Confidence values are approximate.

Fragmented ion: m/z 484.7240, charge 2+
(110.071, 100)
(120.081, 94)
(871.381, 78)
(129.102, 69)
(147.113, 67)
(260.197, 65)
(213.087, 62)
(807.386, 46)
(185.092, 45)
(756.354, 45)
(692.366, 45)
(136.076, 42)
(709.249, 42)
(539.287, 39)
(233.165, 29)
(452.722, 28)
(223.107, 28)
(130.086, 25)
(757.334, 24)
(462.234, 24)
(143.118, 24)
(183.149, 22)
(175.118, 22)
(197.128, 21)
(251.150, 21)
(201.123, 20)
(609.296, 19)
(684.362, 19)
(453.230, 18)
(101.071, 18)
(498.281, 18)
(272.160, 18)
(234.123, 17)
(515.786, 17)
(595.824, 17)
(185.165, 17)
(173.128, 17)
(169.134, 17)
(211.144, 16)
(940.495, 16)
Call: PDFSM[+15.9949]DLK
Chance of being right: 99%
Monoisotopic mass: 967.4321 Da
Mass error: +1.4 ppm
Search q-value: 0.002
Observed mass: 967.433 Da
Peptide ends: one end was not made by the enzyme
Order taken from the database: S4-D6
Fragment annotation: immonium F at 120.081, y1-H2O at 129.102, y1-NH3 at 130.086, y1 at 147.113, a2 at 185.092, b2 at 213.087, y2 at 260.197, precursor-CH4SO²⁺ at 452.722, precursor-CH4SO²⁺+i at 453.230, y5 at 609.296, y6-CH4SO at 692.366, b6 at 709.249, y6 at 756.354, y7-CH4SO at 807.386, y7 at 871.381

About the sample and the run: Sample conditions: run type: standard; material: synthetic tryptic peptide pool. Fragmentation was carried out by HCD, with Orbitrap Fusion ETD as the instrument. The peptides are synthetic standards.